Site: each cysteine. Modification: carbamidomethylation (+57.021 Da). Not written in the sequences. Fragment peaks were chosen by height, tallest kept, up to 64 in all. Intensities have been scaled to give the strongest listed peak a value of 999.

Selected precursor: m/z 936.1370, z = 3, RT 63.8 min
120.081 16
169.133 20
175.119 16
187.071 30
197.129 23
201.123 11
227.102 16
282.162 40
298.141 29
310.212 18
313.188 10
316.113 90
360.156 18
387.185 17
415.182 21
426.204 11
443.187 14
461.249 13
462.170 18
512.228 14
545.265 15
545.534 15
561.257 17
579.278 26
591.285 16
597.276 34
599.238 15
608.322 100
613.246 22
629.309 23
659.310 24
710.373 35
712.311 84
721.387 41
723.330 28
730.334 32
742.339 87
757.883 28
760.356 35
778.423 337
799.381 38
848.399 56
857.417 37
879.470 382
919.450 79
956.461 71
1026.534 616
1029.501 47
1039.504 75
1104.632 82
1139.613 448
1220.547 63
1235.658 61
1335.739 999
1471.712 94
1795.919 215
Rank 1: GEEVPEAPTTPDFTPVLFTGLFQSAR, firm
Chemical formula: C128H192N30O41
Theoretical neutral mass: 2805.3861 Da
Intensity explained: 75%
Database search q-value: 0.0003
Peak annotations:
1335.739  y12
1026.534  y9
1139.613  y10
879.470  y8
778.423  y7
1795.919  y16
608.322  y5
316.113  b3
712.311  b7
721.387  y6
710.373  y13-NH3^2
187.071  b2
298.141  int(PEA)
197.129  int(VP)
415.182  b4
169.133  int(VP-CO)
360.156  int(PDF)
310.212  int(PVL)
387.185  a4
120.081  imm. F
227.102  int(PE)
591.285  y5-NH3
175.119  y1
512.228  b5
461.249  y4

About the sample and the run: The material is from Polytomella sp. SAG 198.80. Sample conditions: strain: SAG 198.80; material: cells; medium: HBP medium with butyrate (1 gC/L); time: exponential growth phase. Protease used: trypsin. Analysis was carried out on Q Exactive HF.